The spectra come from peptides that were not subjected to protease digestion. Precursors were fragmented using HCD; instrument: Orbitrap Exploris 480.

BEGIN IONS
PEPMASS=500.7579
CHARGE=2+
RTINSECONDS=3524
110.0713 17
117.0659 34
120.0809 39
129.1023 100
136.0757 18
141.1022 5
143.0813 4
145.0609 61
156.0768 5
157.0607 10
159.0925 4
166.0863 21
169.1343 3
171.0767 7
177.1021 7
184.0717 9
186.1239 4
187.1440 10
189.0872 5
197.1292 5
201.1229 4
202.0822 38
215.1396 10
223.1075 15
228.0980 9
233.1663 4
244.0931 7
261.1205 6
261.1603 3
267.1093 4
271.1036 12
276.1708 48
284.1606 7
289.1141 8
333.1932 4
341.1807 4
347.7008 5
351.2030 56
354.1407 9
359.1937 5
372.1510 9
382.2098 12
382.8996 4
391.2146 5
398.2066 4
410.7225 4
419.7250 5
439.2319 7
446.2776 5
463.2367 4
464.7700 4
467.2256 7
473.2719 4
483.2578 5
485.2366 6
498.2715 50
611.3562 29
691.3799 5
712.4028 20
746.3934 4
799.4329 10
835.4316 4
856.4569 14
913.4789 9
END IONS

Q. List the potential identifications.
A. SGGSTLFKGF 99%

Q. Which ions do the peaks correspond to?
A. 117.0659 = a2, 120.0809 = immonium F, 145.0609 = b2, 166.0863 = y1, 171.0767 = int ST-H2O, 184.0717 = b3-H2O, 186.1239 = int KG, 187.1440 = int TL-CO, 189.0872 = int ST, 197.1292 = int TL-H2O, 202.0822 = b3, 215.1396 = int TL, 223.1075 = y2, 233.1663 = int LF-CO, 261.1205 = a4, 261.1603 = int LF, 271.1036 = b4-H2O, 276.1708 = int FK, 289.1141 = b4, 333.1932 = y3-H2O, 347.7008 = y6-H2O^2+, 351.2030 = y3, 359.1937 = int GSTL, 372.1510 = b5-H2O, 391.2146 = y7-H2O^2+, 419.7250 = y8-H2O^2+, 446.2776 = int LFKG, 485.2366 = b6-H2O, 498.2715 = y4, 611.3562 = y5, 712.4028 = y6, 799.4329 = y7, 835.4316 = b9, 856.4569 = y8, 913.4789 = y9

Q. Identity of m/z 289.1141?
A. Ion b4 is the peak at m/z 289.1141: the first 4 residues (SGGS), charge 1+.

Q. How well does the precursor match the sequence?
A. A theoretical m/z of 500.7585 puts the error at -1.3 ppm.